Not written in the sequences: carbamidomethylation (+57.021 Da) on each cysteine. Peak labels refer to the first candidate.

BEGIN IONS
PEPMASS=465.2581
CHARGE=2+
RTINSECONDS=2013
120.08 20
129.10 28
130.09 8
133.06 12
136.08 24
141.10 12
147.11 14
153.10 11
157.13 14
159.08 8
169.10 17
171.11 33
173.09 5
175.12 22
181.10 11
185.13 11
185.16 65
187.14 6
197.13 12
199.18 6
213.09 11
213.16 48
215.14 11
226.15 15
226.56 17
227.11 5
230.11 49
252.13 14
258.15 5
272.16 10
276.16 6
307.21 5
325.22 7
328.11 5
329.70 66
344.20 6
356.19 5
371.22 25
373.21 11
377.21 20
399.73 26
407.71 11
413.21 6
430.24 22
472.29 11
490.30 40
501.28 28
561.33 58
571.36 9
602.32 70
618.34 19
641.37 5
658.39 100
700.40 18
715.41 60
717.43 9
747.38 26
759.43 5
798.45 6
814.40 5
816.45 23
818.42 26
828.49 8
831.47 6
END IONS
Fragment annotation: 133.06 y(1); 230.11 y(2); 226.15 b(2); 325.22 b(3); 472.29 b(4); 571.36 b(5); 700.40 b(6); 213.09 y(2)-NH3; 307.21 b(3)-H2O; 120.08 immonium F
Peptide call: KPVFVEPN
ID confidence: fair
Neutral mass: 928.502 Da

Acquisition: Sample: Fervidobacterium pennivorans DSM 9078. Experimental condition: strain: DSM 9078; genome: CP003260. Protease used: trypsin. The mass spectrometer used for acquisition was Orbitrap Exploris 480.